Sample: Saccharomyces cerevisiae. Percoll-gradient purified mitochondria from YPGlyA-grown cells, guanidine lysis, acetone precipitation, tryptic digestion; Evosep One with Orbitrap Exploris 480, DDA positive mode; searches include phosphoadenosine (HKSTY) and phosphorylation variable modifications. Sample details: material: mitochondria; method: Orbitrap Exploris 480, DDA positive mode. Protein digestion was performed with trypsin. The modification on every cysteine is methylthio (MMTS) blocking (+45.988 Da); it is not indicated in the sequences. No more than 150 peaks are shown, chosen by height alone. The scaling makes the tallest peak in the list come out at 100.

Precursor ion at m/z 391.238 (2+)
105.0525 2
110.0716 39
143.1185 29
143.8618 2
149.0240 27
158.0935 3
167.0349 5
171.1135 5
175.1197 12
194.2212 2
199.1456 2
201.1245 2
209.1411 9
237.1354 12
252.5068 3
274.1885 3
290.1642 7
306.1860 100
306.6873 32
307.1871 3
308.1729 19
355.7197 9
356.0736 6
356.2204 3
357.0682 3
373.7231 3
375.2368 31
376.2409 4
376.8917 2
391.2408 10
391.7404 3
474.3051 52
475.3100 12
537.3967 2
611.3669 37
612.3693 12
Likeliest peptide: AVHVTVR 0.99
PTMs: none; Calculated monoisotopic mass: 780.4606 Da; Intensity explained: 88%; Bonds covered: 6 of 6; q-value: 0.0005; Observed mass: 780.461 Da
Peak annotations: 110.0716 is immonium H, 143.1185 is a2, 158.0935 is y1-NH3, 171.1135 is b2, 175.1197 is y1, 201.1245 is internal VT, 209.1411 is internal VH-CO, 237.1354 is internal VH, 274.1885 is y2, 290.1642 is b3-H2O, 306.1860 is y5^2, 306.6873 is y5^2 M+1, 307.1871 is y5^2 M+2, 308.1729 is b3, 355.7197 is y6^2, 356.2204 is y6^2 M+1, 375.2368 is y3, 376.2409 is y3 M+1, 391.2408 is precursor^2, 391.7404 is precursor^2 M+1, 474.3051 is y4, 475.3100 is y4 M+1, 611.3669 is y5, 612.3693 is y5 M+1